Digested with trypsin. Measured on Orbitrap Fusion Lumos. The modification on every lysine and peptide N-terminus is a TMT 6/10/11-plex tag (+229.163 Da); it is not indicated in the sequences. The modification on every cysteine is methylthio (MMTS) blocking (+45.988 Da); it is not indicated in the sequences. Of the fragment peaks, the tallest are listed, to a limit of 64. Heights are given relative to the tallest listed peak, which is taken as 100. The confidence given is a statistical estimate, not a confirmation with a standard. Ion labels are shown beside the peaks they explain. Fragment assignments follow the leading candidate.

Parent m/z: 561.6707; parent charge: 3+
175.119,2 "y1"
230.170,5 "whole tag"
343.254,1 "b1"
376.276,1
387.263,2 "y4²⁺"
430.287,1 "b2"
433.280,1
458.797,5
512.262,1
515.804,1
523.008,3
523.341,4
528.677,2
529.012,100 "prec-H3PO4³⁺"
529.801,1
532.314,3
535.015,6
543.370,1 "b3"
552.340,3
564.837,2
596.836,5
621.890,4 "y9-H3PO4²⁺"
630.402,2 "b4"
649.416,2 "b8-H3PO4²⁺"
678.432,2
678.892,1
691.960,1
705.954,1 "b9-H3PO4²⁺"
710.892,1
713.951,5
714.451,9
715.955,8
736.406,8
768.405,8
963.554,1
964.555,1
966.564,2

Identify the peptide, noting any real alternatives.
LSLSLS[Phospho]QKLR, probability 0.95

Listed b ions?
b1, b2, b3 and b4.

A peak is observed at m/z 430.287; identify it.
Ion b2 is the peak at m/z 430.287: the first 2 residues (LS), charge 1+.

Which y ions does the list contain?
y1 and y4.